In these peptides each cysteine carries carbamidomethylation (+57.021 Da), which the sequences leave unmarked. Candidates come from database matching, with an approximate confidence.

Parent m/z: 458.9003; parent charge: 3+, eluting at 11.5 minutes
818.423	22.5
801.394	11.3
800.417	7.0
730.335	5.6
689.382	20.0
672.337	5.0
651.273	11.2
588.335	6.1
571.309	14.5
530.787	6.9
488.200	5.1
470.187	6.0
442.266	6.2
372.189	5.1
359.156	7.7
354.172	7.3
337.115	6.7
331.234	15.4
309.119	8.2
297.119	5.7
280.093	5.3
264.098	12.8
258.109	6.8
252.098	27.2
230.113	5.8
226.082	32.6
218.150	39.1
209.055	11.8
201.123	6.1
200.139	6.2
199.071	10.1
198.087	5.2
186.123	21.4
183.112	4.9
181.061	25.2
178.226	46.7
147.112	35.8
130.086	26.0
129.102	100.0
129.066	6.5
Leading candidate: ENAGGKETQELAK
Confidence: very high
Monoisotopic mass: 1373.6787 Da | Mass error: +0.3 ppm | Order not shown by the fragments: E1-A3, G4-K6, Q9-E10
Fragment ions:
- y1-18, 129.102
- y2, 218.150
- y1, 147.112
- b2-18, 226.082
- y1-17, 130.086
- y7, 818.423
- GK internal, 186.123
- y6, 689.382
- y3, 331.234
- y5-17, 571.309
- y7-17, 801.394
- ETQ internal, 359.156
- y7-18, 800.417
- y10^2+, 530.787
- QE internal, 258.109
- AG internal, 129.066
- y2-18, 200.139
- y4-18, 442.266
- y2-17, 201.123
- y5, 588.335
- TQ internal, 230.113
- b3-18, 297.119
- ETQE internal, 488.200
- GGKE internal, 372.189

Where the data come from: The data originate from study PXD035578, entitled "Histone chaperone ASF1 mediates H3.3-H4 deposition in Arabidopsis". In terms of species, the sample is from Arabidopsis thaliana. The study asks whether the Arabidopsis histone chaperone ASF1 works with the HIRA (H3.3) or CAF-1 (H3.1) deposition pathway. Immunoprecipitation-mass spectrometry of tagged ASF1A and ASF1B from inflorescences identified interacting proteins, alongside genetic, chromatin and transcriptomic analyses of asf1 mutants. Sample conditions: strain: Col-0; method: IP-MS, 140 min gradient, Orbitrap. Cleavage enzyme: trypsin. The technique used to fragment the peptides was HCD.